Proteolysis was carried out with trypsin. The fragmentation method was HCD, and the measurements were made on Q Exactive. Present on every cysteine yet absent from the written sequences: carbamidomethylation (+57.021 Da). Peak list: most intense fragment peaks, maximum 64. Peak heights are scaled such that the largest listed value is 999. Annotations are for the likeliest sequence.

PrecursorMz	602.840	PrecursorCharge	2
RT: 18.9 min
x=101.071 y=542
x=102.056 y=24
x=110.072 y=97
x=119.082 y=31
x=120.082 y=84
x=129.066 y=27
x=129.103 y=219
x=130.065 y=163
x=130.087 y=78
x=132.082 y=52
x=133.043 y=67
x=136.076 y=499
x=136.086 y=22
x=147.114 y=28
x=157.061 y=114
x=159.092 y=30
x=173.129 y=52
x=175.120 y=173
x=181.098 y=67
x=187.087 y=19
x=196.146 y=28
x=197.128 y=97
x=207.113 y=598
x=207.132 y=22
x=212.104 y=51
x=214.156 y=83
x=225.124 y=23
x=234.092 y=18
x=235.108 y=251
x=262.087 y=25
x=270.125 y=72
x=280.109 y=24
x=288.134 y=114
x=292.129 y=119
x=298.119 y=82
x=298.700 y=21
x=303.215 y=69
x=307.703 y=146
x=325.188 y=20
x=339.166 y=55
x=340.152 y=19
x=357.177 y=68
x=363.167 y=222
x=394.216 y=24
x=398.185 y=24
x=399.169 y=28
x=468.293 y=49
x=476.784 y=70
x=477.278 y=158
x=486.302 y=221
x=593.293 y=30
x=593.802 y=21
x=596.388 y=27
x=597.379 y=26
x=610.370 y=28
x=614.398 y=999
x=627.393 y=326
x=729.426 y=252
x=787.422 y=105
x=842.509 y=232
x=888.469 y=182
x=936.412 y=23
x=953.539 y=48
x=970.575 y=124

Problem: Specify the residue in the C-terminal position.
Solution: Lysine, written K.

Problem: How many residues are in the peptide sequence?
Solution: It contains 10 residues.

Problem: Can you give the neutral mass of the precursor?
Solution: That works out to 1203.665 Da: (m/z − 1.00728) × 2.

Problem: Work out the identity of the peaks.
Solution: {"y1": 147.114, "y2": 303.215, "y5": 614.398, "y5(2+)": 307.703, "y6": 729.426, "y7": 842.509, "y8": 970.575, "b2": 235.108, "b3": 363.167, "y1-18": 129.103, "y1-17": 130.087, "y5-18": 596.388, "y5-17": 597.379, "y5-18(2+)": 298.700, "y8-17": 953.539, "y8-18(2+)": 476.784, "y8-17(2+)": 477.278, "a2": 207.113, "int YQ": 292.129, "int QID": 357.177, "int PTLR": 468.293, "Imm-Q": 101.071, "Imm-Y": 136.076}

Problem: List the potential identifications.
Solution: AYQIDPTLRK (prob. 99%)

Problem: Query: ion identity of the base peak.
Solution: The identity of the m/z 614.398 peak is y5: the last 5 residues (PTLRK), charge 1+.